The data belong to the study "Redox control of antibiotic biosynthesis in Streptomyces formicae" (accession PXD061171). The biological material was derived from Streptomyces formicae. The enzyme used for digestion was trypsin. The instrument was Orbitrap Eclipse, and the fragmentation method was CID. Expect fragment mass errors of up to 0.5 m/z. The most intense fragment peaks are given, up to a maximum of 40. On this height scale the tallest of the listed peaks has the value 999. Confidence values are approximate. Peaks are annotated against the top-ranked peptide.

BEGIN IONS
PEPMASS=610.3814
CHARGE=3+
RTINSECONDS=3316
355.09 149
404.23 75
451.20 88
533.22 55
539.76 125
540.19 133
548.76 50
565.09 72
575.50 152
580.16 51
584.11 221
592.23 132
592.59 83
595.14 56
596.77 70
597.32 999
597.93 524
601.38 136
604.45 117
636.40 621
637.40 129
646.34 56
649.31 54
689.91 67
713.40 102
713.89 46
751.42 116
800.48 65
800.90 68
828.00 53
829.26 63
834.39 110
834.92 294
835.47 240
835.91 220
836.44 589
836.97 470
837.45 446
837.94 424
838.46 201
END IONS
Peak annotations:
ion	m/z
y1 +K[+304.2071]	451.20
y3 +GQ	636.40
y4 +D	751.42
y5 2+ +K[+304.2071]	592.23
y7 2+ +EL	713.40
b1 +[+304.2071]-V	404.23
b2 +E	533.22
b3 +L	646.34
b4 2+ +K[+304.2071]	540.19
b5 2+ +D	597.32
b7 2+ +GQ	689.91
parent-H2O 3+	604.45
y3 M+1	637.40
Interpretation: [+304.2071]-VELK[+304.2071]DGQK[+304.2071] [99%]
Elemental formula: C63[13C]21H144N14[15N]6O23; Precursor mass error: -0.9 ppm; Matched intensity: 35%; Cleavages seen: 6 of 7; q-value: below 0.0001; Organism: Streptomyces formicae; Measured neutral mass: 1828.122 Da; Residues the ladder does not order: G6-Q7